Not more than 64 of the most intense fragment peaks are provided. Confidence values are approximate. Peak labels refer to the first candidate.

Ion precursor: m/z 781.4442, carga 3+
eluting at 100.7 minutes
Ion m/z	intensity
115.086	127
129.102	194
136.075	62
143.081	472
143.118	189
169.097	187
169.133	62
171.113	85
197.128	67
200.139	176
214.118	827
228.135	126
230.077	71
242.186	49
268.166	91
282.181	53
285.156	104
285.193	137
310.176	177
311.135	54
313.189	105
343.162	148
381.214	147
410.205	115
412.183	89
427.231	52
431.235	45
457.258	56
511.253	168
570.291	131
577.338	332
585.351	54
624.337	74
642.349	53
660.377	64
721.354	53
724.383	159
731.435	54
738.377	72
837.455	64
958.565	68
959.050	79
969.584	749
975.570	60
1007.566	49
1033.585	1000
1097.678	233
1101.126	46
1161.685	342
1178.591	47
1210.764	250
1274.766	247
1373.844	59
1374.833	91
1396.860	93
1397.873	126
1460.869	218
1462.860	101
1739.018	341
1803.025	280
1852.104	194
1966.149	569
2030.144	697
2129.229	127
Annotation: 115.09 a2, 129.10 y1-18, 136.08 immonium Y, 143.08 b2, 143.12 internal-AV-28, 169.13 internal-PV-28, 171.11 internal-AV, 197.13 internal-PV, 200.14 internal-NI-28, 214.12 b3, 228.14 internal-NI, 230.08 internal-DN, 268.17 internal-PVA, 285.16 internal-AVN, 285.19 a4, 310.18 y2, 313.19 b4, 343.16 internal-NID, 381.21 y3, 410.21 b5-17, 427.23 b5, 431.24 internal-PVAY, 577.34 y5, 660.38 y6-64, 724.38 y6, 837.46 y7, 958.57 y17(2+), 969.58 y9-64, 1033.59 y9, 1097.68 y10-64, 1161.69 y10, 1210.76 y11-64, 1274.77 y11, 1373.84 y12, 1396.86 y13-64, 1397.87 y13-64 iso1, 1460.87 y13, 1739.02 y16-64, 1803.03 y16, 1852.10 y17-64, 1966.15 y18-64, 2030.14 y18, 2129.23 y19
Proposed peptide: AAAVNIDNLSVIKPVIM[Oxidation]PVAYK
P(correct): 0.99
Mass error: +1.2 ppm
Intensity explained: 86%
Cleavages seen: 15 of 21
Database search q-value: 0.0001
Peptide ends: one end was not made by the enzyme

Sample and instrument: Sample: Staphylococcus aureus. The enzyme used for digestion was trypsin. Data acquired on Orbitrap Fusion Lumos.